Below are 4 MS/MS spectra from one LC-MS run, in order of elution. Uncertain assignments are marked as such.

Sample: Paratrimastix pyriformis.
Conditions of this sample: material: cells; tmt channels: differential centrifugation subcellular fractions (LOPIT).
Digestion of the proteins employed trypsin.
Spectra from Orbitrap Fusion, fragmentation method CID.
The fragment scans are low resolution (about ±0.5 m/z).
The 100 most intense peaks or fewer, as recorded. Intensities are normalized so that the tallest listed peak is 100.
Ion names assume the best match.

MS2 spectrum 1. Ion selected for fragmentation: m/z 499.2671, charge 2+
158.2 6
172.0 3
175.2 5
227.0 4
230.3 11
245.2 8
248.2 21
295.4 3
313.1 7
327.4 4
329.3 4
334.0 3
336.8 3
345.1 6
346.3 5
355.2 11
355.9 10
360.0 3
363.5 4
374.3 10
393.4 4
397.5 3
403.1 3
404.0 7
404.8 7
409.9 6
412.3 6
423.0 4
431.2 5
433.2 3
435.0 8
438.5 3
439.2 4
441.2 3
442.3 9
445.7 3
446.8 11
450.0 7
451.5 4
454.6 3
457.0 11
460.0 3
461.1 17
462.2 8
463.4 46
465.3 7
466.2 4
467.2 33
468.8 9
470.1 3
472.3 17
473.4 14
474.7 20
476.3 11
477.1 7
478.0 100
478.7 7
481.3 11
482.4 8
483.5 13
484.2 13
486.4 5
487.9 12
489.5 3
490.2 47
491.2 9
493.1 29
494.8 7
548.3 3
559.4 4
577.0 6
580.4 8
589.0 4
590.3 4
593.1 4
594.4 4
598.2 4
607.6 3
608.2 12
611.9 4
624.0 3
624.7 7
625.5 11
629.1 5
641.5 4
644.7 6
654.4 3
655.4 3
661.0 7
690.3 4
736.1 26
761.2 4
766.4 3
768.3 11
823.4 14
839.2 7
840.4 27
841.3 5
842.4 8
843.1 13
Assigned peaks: precursor-18^2+ 490.2, b5 736.1, b3 461.1, b6 823.4, b4 608.2, b2 374.3, b4-18 590.3, a3 433.2
Candidate: (+229.16)-GSSFQSR 0.55

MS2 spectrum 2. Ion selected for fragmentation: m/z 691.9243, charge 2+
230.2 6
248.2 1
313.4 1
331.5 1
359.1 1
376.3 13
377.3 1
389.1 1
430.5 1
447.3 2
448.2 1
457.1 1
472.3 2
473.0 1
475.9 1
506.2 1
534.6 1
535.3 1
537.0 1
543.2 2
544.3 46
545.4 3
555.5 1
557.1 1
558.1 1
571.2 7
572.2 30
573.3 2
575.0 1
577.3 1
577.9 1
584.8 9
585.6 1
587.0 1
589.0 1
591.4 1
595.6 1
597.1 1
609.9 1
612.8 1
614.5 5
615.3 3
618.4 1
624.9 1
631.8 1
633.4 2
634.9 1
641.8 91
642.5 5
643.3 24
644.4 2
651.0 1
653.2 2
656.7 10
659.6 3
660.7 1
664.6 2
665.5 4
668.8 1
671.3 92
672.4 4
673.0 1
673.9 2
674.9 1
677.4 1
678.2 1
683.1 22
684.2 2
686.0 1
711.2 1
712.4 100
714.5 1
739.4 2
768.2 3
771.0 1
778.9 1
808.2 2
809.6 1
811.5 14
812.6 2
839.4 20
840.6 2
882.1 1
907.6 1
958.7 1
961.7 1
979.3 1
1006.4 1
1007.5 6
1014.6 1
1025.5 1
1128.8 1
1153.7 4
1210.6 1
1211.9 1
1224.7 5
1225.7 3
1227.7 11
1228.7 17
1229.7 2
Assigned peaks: none made
Candidate: no peptide assigned

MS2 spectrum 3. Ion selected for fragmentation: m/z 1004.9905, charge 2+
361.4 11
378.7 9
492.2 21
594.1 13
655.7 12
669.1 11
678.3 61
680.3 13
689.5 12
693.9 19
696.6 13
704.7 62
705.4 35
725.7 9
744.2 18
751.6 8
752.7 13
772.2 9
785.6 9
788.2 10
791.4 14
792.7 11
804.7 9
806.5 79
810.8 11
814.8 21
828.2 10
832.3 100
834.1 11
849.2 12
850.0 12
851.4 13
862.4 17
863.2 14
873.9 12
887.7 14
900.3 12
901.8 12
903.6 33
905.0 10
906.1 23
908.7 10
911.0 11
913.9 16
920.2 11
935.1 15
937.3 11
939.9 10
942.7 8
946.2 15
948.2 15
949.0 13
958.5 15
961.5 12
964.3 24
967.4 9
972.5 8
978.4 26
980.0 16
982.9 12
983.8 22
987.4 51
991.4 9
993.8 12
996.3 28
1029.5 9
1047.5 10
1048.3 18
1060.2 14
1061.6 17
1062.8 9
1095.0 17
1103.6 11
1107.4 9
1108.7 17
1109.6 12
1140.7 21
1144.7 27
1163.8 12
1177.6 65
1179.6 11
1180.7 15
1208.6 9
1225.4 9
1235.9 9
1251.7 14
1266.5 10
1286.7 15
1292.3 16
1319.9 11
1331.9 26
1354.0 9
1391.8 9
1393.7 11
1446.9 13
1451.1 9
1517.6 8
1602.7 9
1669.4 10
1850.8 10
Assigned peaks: none made
Candidate: not identified

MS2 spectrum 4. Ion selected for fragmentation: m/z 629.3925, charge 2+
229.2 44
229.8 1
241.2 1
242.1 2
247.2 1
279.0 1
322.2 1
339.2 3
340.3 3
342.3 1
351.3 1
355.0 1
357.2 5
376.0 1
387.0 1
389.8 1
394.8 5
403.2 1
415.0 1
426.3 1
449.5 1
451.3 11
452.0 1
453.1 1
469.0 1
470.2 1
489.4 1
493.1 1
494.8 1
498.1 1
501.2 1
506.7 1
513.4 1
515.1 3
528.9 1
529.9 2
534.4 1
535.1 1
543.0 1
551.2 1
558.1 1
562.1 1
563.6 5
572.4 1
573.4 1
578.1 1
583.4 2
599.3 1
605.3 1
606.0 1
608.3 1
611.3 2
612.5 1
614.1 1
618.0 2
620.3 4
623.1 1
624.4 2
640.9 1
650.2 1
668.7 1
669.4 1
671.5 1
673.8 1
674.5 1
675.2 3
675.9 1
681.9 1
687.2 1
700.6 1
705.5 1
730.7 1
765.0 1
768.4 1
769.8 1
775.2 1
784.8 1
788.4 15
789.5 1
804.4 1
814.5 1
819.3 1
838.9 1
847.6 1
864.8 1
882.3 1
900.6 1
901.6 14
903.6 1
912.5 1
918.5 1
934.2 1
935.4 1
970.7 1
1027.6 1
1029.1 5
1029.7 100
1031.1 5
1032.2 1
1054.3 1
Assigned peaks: none made
Candidate: no reliable match